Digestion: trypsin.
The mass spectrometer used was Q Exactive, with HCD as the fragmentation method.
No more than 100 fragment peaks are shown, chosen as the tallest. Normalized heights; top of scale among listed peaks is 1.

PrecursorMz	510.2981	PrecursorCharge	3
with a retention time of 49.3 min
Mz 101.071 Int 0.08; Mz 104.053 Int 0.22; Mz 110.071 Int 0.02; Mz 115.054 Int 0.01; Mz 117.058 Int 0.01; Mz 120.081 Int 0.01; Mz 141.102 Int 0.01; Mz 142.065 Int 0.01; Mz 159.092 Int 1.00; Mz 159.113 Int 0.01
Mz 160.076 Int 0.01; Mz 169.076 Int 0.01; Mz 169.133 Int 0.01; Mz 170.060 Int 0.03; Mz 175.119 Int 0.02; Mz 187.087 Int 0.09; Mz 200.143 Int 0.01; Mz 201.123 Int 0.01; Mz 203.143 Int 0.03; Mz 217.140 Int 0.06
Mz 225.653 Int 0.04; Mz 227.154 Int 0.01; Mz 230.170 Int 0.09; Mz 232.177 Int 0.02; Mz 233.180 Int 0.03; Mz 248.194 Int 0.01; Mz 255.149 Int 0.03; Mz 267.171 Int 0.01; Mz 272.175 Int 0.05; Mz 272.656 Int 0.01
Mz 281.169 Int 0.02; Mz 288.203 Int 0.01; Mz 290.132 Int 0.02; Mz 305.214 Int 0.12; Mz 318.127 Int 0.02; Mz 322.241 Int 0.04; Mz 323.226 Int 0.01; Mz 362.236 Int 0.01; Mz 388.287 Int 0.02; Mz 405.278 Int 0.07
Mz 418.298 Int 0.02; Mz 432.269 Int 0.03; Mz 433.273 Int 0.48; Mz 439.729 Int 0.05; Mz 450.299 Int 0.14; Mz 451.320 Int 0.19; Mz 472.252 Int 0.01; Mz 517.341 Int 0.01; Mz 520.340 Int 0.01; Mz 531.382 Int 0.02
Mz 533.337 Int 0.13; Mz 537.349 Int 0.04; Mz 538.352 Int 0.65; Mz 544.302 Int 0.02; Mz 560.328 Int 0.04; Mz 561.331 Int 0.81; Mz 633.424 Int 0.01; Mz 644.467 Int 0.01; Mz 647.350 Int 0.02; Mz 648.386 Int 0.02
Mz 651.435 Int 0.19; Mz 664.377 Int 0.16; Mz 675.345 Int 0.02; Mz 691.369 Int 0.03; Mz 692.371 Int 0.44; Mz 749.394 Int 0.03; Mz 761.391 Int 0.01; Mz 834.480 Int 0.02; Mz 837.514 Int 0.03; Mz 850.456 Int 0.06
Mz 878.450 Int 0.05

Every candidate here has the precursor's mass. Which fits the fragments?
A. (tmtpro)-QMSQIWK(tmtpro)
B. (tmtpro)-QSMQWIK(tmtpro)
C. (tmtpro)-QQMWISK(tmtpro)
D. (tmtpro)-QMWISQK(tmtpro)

(tmtpro)-QQMWISK(tmtpro), labeled C.

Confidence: 99%
Peak labels:
Q immonium: 101.071
M immonium: 104.053
W immonium: 159.092
IS internal: 201.123
MW-CO internal: 290.132
tag ion: 305.214
MW internal: 318.127
a1: 405.278
b1: 433.273
y1: 451.320
y2-H2O: 520.340
a2: 533.337
y2: 538.352
b2-NH3: 544.302
b2: 561.331
y3-H2O: 633.424
y3: 651.435
a3: 664.377
b3-NH3: 675.345
b3: 692.371
y4: 837.514
a4: 850.456
b4: 878.450